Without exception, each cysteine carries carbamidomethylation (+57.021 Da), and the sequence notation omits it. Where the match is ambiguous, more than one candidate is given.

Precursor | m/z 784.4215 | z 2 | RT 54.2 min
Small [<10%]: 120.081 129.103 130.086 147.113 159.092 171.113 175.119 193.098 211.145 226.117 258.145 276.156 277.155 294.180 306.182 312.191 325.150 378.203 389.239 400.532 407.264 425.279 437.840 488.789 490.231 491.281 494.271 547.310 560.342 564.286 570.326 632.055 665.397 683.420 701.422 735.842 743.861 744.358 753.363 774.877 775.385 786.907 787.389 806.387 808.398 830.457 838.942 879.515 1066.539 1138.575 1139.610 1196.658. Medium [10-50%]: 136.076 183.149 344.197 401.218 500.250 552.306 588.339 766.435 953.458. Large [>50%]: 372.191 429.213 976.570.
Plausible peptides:
* (pyro)-QFIGYPITLYLEK (prob. 50%)
* (pyro)-QFLGYPITLYLEK (prob. 50%)
The sequence fits with Ile and with Leu.
Precursor neutral mass: 1566.828 Da
Peaks accounted for, taking the likeliest candidate: 120.081 = imm(F); 129.103 = y1-H2O; 130.086 = y1-NH3; 136.076 = imm(Y); 147.113 = y1; 171.113 = IG internal; 183.149 = PI-CO internal; 211.145 = PI internal; 258.145 = y2-H2O; 276.156 = y2; 277.155 = LY internal; 294.180 = PIT-H2O internal; 312.191 = PIT internal; 344.197 = a3; 372.191 = b3; 378.203 = TLY internal; 389.239 = y3; 401.218 = a4; 425.279 = PITL internal; 429.213 = b4; 488.789 = y8(2+); 552.306 = y4; 570.326 = y9(2+); 588.339 = PITLY internal; 701.422 = PITLYL internal; 766.435 = y6; 879.515 = y7; 976.570 = y8; 1196.658 = y10

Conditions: The specimen is from Homo sapiens. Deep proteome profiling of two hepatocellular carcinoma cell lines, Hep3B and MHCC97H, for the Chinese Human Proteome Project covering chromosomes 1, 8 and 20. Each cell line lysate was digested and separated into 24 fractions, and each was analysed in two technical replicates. Fragmentation technique: HCD.